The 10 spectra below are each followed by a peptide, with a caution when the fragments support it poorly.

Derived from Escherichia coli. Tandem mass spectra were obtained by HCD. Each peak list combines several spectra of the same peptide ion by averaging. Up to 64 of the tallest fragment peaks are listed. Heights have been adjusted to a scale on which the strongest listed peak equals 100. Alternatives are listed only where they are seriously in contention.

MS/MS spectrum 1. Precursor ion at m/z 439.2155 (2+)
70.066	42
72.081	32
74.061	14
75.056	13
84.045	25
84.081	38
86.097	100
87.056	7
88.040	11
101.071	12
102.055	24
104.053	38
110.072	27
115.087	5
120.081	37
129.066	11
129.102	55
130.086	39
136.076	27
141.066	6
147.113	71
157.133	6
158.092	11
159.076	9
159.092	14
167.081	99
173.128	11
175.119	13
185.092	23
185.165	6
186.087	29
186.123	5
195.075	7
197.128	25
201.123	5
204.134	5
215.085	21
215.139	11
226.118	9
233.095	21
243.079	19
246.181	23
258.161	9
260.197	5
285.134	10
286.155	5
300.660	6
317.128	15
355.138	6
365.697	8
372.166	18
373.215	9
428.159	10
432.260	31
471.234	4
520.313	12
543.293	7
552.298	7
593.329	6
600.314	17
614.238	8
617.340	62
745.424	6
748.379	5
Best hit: EMGQWVK (very high, 99%)
Explained intensity: 47%
Backbone bonds with an ion: 5 of 6
Explained peaks: 147.113 y1 +K, 246.181 y2 +V, 432.260 y3 +W, 617.340 y5 +GQ, 748.379 y6 +M, 129.102 y1-18, 130.086 y1-17, 543.293 y4-17, 600.314 y5-17, 300.660 y5-17^2+, 243.079 b2-18, 428.159 b4-18, 614.238 b5-18, 102.055 a1, 233.095 a2, 317.128 internal-MGQ, 372.166 internal-GQW, 471.234 internal-GQWV, 72.081 immonium V, 84.045 immonium E-18, 84.081 immonium K-17, 101.071 immonium Q, 104.053 immonium M, 159.092 immonium W

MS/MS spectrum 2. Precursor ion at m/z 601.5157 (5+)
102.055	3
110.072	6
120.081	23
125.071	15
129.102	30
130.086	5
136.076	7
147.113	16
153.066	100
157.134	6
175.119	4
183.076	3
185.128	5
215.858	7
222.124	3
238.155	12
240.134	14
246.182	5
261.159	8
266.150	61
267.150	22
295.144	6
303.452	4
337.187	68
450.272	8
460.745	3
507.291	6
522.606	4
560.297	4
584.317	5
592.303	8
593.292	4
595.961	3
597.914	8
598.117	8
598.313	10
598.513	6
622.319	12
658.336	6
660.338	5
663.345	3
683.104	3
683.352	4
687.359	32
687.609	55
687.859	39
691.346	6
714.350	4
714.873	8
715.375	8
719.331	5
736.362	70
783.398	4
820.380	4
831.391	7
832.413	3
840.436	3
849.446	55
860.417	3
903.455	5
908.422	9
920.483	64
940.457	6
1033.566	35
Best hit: EKPASRDELAVELHIEGEEQLEGLRR (low, 60%)
Explained peaks: 175.119 y1 +R, 658.336 y11^2+, 714.873 y12^2+ +I, 783.398 y13^2+ +H, 522.606 y13^3+, 560.297 y14^3+ +L, 663.345 b12^2+, 240.134 b2-18, 337.187 b3-18, 102.055 a1, 597.914 precursor-18^5+, 598.117 precursor-17^5+, 110.072 immonium H, 598.313 precursor-17^5+ isotope, 598.513 precursor-17^5+ 2nd isotope, 715.375 y12^2+ isotope

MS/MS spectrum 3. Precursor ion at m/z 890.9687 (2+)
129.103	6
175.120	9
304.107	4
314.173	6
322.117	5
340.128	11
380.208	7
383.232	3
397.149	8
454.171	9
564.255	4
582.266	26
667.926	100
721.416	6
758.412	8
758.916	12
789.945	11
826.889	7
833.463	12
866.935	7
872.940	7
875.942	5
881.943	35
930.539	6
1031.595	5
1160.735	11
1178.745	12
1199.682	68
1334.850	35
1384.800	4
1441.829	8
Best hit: DSHGGKPATGTGIGLAVSR (very high, 99%)
Explained intensity: 44%
Backbone bonds with an ion: 9 of 18
Explained peaks: 175.120 y1 +R, 930.539 y10, 1031.595 y11 +T, 1199.682 y13 +PA, 1384.800 y15 +GK, 1441.829 y16 +G, 721.416 y16^2+, 789.945 y17^2+ +H, 833.463 y18^2+ +S, 340.128 b3 +DSH, 397.149 b4 +G, 454.171 b5 +G, 582.266 b6 +K, 322.117 b3-18, 564.255 b6-18, 380.208 internal-HGGK

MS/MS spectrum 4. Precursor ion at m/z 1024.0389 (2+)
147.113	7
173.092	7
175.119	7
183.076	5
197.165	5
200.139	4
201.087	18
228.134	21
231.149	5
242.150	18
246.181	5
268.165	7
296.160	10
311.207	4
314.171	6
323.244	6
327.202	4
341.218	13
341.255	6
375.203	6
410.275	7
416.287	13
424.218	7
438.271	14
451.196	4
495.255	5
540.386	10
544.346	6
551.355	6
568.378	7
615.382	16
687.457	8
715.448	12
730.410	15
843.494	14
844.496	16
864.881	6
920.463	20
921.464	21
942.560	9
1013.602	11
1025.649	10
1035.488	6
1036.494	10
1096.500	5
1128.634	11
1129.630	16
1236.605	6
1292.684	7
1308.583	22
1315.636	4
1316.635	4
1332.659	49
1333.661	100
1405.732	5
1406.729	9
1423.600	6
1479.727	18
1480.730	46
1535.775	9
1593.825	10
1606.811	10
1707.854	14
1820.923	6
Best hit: EALQAKN(deam)YDAVIDAQGLVK (very high, 99%)
Explained intensity: 23%
Backbone bonds with an ion: 13 of 18
Explained peaks: 147.113 y1 +K, 246.181 y2 +V, 416.287 y4 +GL, 544.346 y5 +Q, 615.382 y6 +A, 730.410 y7 +D, 843.494 y8 +I, 942.560 y9 +V, 1013.602 y10 +A, 1128.634 y11 +D, 1406.729 y13 +N(deam)Y, 201.087 b2 +EA, 314.171 b3 +L, 341.255 y3-18, 183.076 b2-18, 296.160 b3-18, 424.218 b4-18, 495.255 b5-18, 173.092 a2

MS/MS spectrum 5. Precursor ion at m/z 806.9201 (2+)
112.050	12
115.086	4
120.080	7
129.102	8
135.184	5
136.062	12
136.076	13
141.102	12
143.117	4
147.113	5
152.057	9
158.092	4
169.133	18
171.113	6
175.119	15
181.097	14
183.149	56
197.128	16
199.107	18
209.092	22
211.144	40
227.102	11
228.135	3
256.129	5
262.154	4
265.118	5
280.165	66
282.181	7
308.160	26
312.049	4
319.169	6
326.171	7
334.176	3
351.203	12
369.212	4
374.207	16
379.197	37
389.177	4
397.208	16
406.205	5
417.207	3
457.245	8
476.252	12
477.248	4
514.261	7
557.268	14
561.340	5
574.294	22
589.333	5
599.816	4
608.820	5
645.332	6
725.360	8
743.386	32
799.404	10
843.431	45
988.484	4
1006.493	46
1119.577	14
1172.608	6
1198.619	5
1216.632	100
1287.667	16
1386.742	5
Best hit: EPVAPLYTPAPASGSR (very high, 99%)
Explained intensity: 73%
Backbone bonds with an ion: 12 of 15
Explained peaks: 175.119 y1 +R, 262.154 y2 +S, 319.169 y3 +G, 406.205 y4 +S, 574.294 y6 +PA, 645.332 y7 +A, 843.431 y9 +TP, 1006.493 y10 +Y, 1119.577 y11 +L, 1216.632 y12 +P, 608.820 y12^2+, 1287.667 y13 +A, 1386.742 y14 +V, 227.102 b2 +EP, 326.171 b3 +V, 397.208 b4 +A, 158.092 y1-17, 389.177 y4-17, 557.268 y6-17, 725.360 y8-17, 988.484 y10-18, 1198.619 y12-18, 599.816 y12-18^2+, 209.092 b2-18, 308.160 b3-18, 379.197 b4-18, 476.252 b5-18, 589.333 b6-18, 199.107 a2, 369.212 a4, 143.117 internal-VA-28, 169.133 internal-PV-28, 171.113 internal-VA, 183.149 internal-PL-28, 197.128 internal-PV, 211.144 internal-PL, 256.129 internal-PAS, 265.118 internal-YT, 282.181 internal-APL, 374.207 internal-PLY, 136.076 immonium Y, 477.248 b5-18 isotope

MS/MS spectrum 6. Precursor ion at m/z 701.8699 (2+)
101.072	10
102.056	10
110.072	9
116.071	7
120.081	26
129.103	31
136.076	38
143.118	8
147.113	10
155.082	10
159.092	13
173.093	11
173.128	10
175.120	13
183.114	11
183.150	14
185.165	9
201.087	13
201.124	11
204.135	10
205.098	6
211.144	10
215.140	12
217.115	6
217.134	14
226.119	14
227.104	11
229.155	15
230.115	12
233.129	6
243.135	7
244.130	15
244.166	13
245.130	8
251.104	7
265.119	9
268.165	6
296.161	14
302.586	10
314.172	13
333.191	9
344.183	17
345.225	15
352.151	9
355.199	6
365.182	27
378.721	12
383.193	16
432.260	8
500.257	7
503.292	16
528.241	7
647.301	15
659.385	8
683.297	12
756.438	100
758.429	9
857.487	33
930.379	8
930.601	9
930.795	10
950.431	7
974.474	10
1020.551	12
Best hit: E(pyro)ALSYTPGVAVGTR (very high, 99%)
Explained intensity: 41%
Backbone bonds with an ion: 9 of 13
Explained peaks: 175.120 y1 +R, 333.191 y3 +GT, 432.260 y4 +V, 503.292 y5 +A, 659.385 y7 +GV, 756.438 y8 +P, 378.721 y8^2+, 857.487 y9 +T, 1020.551 y10 +Y, 296.161 b3 +E(pyro)AL, 383.193 b4 +S, 647.301 b6 +YT, 365.182 b4-18, 528.241 b5-18, 155.082 a2, 268.165 a3, 355.199 a4, 352.151 internal-SYT, 136.076 immonium Y

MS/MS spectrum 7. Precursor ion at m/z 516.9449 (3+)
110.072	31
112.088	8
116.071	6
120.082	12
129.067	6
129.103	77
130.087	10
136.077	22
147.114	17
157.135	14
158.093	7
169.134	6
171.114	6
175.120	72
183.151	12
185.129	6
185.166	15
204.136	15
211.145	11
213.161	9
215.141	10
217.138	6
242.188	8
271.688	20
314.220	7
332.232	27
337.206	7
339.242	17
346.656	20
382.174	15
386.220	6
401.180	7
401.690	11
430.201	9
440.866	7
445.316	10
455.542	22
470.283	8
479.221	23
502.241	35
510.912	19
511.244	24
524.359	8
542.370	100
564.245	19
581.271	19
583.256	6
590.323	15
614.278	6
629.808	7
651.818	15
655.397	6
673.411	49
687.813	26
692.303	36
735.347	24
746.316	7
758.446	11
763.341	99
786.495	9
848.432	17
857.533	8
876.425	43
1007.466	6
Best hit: DREYQAIMPLKGK (very high, 99%)
Explained intensity: 63%
Backbone bonds with an ion: 10 of 12
Explained peaks: 147.114 y1 +K, 204.136 y2 +G, 332.232 y3 +K, 445.316 y4 +L, 542.370 y5 +P, 271.688 y5^2+, 673.411 y6 +M, 337.206 y6^2+, 786.495 y7 +I, 857.533 y8 +A, 401.180 b3 +DRE, 564.245 b4 +Y, 692.303 b5 +Q, 346.656 b5^2+, 763.341 b6 +A, 382.174 b6^2+, 876.425 b7 +I, 1007.466 b8 +M, 129.103 y1-18, 130.087 y1-17, 314.220 y3-18, 746.316 b6-17, 430.201 b7-17^2+, 735.347 a6, 848.432 a7, 157.135 internal-AI-28, 183.151 internal-PL-28, 185.129 internal-AI, 211.145 internal-PL, 242.188 internal-LK, 339.242 internal-PLK, 470.283 internal-MPLK, 112.088 immonium R-17, 136.077 immonium Y

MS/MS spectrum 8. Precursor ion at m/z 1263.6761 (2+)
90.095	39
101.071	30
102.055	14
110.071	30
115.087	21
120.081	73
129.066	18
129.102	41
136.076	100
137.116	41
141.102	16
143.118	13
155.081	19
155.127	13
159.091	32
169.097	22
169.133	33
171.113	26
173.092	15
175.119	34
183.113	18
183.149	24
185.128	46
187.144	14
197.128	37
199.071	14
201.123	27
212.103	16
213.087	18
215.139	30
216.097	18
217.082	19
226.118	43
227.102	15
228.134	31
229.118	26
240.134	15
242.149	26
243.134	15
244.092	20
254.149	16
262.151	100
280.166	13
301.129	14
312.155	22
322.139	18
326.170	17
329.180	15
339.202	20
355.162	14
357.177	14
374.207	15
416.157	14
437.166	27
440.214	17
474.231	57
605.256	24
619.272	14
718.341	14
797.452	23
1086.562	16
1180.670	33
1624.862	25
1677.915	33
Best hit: DTYGLSVIPVSVDGVINPLLPDSR (high, 90%)
Explained intensity: 30%
Backbone bonds with an ion: 8 of 23
Explained peaks: 175.119 y1 +R, 262.151 y2 +S, 474.231 y4 +PD, 797.452 y7 +PLL, 1180.670 y11, 1677.915 y16, 217.082 b2 +DT, 437.166 b4 +YG, 199.071 b2-18, 619.272 b6-18, 718.341 b7-18, 322.139 internal-TYG, 326.170 internal-LPD, 136.076 immonium Y

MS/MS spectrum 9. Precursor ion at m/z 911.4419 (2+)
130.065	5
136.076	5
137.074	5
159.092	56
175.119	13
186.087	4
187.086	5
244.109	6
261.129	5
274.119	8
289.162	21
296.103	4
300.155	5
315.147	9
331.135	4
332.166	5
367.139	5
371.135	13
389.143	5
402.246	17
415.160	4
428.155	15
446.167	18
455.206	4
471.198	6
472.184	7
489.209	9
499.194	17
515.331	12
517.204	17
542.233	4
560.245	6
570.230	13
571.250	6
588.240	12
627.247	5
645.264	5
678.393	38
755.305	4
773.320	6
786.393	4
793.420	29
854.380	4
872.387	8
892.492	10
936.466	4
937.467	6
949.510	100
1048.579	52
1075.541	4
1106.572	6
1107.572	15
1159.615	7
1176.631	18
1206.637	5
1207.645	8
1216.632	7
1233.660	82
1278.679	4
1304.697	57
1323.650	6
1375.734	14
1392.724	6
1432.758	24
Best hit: DSWGAAGQ(deam)VGVDYLINR (very high, 99%)
Explained intensity: 60%
Backbone bonds with an ion: 14 of 16
Explained peaks: 175.119 y1 +R, 289.162 y2 +N, 402.246 y3 +I, 515.331 y4 +L, 678.393 y5 +Y, 793.420 y6 +D, 892.492 y7 +V, 949.510 y8 +G, 1048.579 y9 +V, 389.143 b3 +DSW, 446.167 b4 +G, 517.204 b5 +A, 588.240 b6 +A, 645.264 b7 +G, 1159.615 y10-18, 1216.632 y11-18, 371.135 b3-18, 428.155 b4-18, 499.194 b5-18, 570.230 b6-18, 627.247 b7-18, 489.209 a5, 560.245 a6, 244.109 internal-WG, 274.119 internal-SW, 315.147 internal-WGA, 331.135 internal-SWG, 136.076 immonium Y, 159.092 immonium W

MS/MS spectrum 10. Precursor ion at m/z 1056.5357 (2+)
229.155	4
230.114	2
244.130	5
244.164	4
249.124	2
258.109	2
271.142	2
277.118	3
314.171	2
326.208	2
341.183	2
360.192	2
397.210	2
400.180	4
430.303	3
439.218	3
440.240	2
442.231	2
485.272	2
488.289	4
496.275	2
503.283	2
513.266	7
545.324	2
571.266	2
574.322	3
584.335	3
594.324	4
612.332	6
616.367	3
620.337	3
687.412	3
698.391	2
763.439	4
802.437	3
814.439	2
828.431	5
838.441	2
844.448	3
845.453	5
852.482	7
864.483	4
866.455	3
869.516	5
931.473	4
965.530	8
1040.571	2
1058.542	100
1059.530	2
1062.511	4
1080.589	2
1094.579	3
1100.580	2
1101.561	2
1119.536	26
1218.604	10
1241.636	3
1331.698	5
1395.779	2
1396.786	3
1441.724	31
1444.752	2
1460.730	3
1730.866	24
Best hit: E(pyro)AAKAAGAELVGMEDLADQIK (very high, 99%)
Explained intensity: 26%
Backbone bonds with an ion: 11 of 20
Explained peaks: 503.283 y4, 574.322 y5 +A, 687.412 y6 +L, 802.437 y7 +D, 931.473 y8 +E, 1062.511 y9 +M, 1119.536 y10 +G, 1218.604 y11 +V, 1331.698 y12 +L, 1460.730 y13 +E, 1730.866 y17, 485.272 y4-18, 439.218 b10-17^2+, 258.109 internal-GAE, 271.142 internal-AAGA, 314.171 internal-AEL